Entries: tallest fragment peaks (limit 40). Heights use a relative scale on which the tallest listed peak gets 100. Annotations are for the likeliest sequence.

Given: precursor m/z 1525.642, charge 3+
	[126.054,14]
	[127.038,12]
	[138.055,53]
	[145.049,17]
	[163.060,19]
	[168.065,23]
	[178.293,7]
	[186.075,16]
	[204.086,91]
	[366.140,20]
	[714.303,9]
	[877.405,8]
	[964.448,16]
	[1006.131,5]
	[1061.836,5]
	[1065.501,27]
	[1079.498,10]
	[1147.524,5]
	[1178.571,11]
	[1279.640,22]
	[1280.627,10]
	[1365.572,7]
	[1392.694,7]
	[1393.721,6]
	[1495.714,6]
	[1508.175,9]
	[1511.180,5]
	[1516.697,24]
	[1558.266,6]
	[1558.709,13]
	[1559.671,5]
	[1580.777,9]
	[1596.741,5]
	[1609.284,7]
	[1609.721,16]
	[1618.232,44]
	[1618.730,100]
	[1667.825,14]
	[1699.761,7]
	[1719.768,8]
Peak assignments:
ion	m/z
y7	877.41
y8	964.45
y9	1065.50
y10	1178.57
y11	1279.64
y12	1392.69
y14	1580.78
y15	1667.83
b7	714.30
b12	1365.57
HexNAc fragment	138.06
HexNAc-2H2O	168.07
HexNAc-H2O	186.08
HexNAc	204.09
HexHexNAc	366.14
Y0^2	1516.70
Y1^2	1618.23
Y2^2	1719.77
Y1^2 iso1	1618.73
Top candidate: TPQNSADC[Carbamidomethyl]TYN[Glycan:HexNAc2Hex7]LSSTLTLTSTQYNSHK at M+2 (prob. 90%)
Chemical formula: C184H294N38O94S
Calculated mass: 4571.9114 Da
Matched intensity: 73%

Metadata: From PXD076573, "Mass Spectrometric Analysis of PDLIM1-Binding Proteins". In terms of species, the sample is from Homo sapiens. Sample conditions: strain: HTR8/SVneo; material: cell lysate; extract: immunoprecipitation (protein A/G beads), SDS-PAGE. Protease used: trypsin. The measurements used LTQ Orbitrap Elite as the mass spectrometer and HCD for fragmentation.